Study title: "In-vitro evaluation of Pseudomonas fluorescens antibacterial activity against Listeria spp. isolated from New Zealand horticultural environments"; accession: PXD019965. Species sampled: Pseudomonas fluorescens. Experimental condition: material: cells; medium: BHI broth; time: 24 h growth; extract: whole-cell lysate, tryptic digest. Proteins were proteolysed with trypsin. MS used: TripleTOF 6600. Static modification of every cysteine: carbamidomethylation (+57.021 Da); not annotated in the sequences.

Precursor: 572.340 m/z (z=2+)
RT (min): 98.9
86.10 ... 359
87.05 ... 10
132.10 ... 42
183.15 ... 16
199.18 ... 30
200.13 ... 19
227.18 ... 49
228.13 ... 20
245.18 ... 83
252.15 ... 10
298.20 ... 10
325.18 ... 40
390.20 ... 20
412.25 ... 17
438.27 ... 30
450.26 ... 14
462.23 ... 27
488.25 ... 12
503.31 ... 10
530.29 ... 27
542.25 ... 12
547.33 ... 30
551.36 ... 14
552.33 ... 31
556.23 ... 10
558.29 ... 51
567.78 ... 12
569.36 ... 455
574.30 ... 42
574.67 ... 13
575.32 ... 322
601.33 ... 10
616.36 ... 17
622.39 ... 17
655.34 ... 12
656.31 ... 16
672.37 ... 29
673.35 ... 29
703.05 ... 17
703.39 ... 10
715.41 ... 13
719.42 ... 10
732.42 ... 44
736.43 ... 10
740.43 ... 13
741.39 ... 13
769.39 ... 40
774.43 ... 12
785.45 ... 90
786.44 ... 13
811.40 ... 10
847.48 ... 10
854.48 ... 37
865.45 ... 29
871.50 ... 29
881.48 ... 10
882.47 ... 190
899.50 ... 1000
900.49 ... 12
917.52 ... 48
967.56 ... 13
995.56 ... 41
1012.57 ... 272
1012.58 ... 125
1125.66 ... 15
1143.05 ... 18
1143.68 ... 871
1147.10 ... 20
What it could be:
1) LIANYPLNIL, probability 99%
PTMs: none
Molecular formula: C55H90N12O14
Calculated monoisotopic mass: 1142.6699 Da
Explained intensity: 82%
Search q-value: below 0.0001
Peak annotations: 86.10 is immonium L/I; 87.05 is immonium N; 132.10 is y1+; 199.18 is a2+; 227.18 is b2+; 228.13 is LN internal; 245.18 is y2+; 325.18 is PLN internal; 412.25 is b4+; 438.27 is PLNI internal; 462.23 is IANY internal; 488.25 is NYPL internal; 547.33 is a5+; 552.33 is y5-NH3+; 558.29 is b5-NH3+; 569.36 is y5+; 575.32 is b5+; 655.34 is b6-NH3+; 672.37 is b6+; 715.41 is y6-NH3+; 732.42 is y6+; 785.45 is b7+; 881.48 is b8-H2O+; 882.47 is b8-NH3+; 899.50 is b8+; 900.49 is y8-NH3+; 917.52 is y8+; 995.56 is b9-NH3+; 1012.58 is b9+; 1143.68 is p+